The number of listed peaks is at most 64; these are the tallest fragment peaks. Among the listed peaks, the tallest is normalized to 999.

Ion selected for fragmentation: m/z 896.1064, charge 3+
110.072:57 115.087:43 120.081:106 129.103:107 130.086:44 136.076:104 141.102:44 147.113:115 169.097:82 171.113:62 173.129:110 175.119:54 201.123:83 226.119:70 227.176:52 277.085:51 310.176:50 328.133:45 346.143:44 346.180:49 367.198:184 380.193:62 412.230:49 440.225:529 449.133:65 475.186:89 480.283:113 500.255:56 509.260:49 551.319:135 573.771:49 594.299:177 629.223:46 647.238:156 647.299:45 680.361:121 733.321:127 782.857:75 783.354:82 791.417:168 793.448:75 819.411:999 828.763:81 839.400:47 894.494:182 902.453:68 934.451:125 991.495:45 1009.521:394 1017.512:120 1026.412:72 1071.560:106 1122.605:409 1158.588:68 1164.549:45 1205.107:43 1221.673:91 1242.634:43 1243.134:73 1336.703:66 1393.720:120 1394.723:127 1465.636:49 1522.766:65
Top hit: RGPEPGPQPTM[+15.9949]EGDVLDTLEALGYK
How sure: secure
Mods: oxidation on M11
Molecular formula: C116H184N30O41S
Monoisotopic mass: 2685.2956 Da
Mass error: +0.7 ppm
Share of listed intensity explained: 83%
Bond coverage: 19 of 24
Protein match: Protein FAM98B (FAM98B, Q52LJ0)
Location: 2-26
Taxon: Homo sapiens
Stretches of unproven order: R1-E4, P5-G6, P9-T10
Peak identities:
819.411: b8
440.225: b4
1122.605: y10
1009.521: y9
367.198: y3
894.494: y8
594.299: b6
791.417: a8
647.238: int PTM[+15.9949]EGD
551.319: y5
1394.723: y13 isotope
733.321: b14^2+
934.451: y17^2+
680.361: y6
1393.720: y13
1017.512: b10
147.113: y1
480.283: y4
129.103: y1-18
136.076: imm(Y)
1221.673: y11
475.186: int PTM[+15.9949]E
783.354: b15^2+ isotope
782.857: b15^2+
793.448: y7
226.119: int PQ
902.453: y17-64^2+
1336.703: y12
449.133: int M[+15.9949]EGD
1522.766: y14
380.193: int PGPQ
171.113: int LG
500.255: b10-18^2+
277.085: int M[+15.9949]E
310.176: y2
573.771: b11-18^2+
412.230: a4
1465.636: b14
509.260: b10^2+
346.180: b7^2+
839.400: b16^2+
1164.549: b11
328.133: int PTM[+15.9949]-18
647.299: b12^2+
346.143: int PTM[+15.9949]
130.086: y1-17

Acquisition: The sample was sourced from Homo sapiens. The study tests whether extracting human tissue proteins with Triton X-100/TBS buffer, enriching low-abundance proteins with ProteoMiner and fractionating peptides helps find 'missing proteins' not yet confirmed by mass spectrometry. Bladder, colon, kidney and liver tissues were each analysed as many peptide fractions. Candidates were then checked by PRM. The sample was digested using trypsin. Peptide fragmentation: HCD.